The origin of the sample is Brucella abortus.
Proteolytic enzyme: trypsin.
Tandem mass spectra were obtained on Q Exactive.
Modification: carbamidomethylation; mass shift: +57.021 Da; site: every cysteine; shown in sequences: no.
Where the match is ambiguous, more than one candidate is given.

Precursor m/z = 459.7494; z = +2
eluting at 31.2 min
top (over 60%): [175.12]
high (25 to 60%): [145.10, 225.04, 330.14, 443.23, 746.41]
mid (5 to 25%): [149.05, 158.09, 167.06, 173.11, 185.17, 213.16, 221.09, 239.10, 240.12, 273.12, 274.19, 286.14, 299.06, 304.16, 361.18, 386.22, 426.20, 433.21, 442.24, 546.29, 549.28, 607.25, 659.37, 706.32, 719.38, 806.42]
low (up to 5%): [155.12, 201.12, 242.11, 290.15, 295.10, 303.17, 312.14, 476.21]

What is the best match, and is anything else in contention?
TASILEER
Est. probability: 0.99

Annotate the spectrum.
y1+ 175.12, y2+ 304.16, y3+ 433.21, y4+ 546.29, y5+ 659.37, y6+ 746.41, b3-H2O+ 242.11, a2+ 145.10

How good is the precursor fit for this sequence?
Using the theoretical m/z of 459.7482, one obtains an error of +2.6 ppm.

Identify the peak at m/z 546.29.
m/z 546.29 is identified as y4+, representing the last 4 residues (LEER), charge 1+.